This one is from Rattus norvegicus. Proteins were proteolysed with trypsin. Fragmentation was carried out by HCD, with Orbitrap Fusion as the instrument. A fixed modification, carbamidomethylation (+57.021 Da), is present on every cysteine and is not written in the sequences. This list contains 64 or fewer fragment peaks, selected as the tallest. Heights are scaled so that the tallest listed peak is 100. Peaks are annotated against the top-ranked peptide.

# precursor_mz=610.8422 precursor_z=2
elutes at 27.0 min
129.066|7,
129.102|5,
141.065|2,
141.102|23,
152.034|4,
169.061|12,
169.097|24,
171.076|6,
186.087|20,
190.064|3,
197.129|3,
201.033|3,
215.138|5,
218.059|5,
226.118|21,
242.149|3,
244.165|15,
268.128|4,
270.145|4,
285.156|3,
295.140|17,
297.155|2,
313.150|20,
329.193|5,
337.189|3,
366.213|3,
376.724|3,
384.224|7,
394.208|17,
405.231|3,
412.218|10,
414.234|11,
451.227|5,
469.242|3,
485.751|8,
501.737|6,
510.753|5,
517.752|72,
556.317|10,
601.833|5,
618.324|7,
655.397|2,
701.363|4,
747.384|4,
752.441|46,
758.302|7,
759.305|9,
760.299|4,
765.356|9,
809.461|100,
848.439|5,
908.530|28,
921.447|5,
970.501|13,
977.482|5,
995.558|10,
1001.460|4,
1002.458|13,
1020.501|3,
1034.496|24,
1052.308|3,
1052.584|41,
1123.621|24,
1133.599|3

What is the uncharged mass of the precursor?
M = (m/z − 1.00728) × 2 = 1219.670 Da.

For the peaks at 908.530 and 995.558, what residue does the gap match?
Gap: 87.028 | Match: serine (S) | Residue mass: 87.032

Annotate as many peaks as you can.
mz,ion
129.066,AG internal
141.102,a2
169.097,b2
197.129,PV internal
226.118,b3
285.156,a4
295.140,b4-H2O
313.150,b4
329.193,y3
376.724,y8²⁺
384.224,a5
394.208,b5-H2O
405.231,y9²⁺
412.218,b5
451.227,b6-H2O
469.242,b6
556.317,y6
601.833,prec-H2O²⁺
752.441,y8
809.461,y9
908.530,y10
995.558,y11
1052.584,y12
1123.621,y13

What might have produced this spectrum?
PAGSVGPVGAVGPR
Confidence: very high

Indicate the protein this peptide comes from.
Collagen alpha-2(I) chain (Col1a2, P02466), residues 989 to 1002.

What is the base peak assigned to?
The ion y9 accounts for m/z 809.461: the last 9 residues (GPVGAVGPR), charge 1+.

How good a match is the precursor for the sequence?
The calculated m/z equals 610.8409; accordingly, the error equals +2.1 ppm.

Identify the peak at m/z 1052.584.
The peak at m/z 1052.584 belongs to y12, i.e. the last 12 residues (GSVGPVGAVGPR), charge 1+.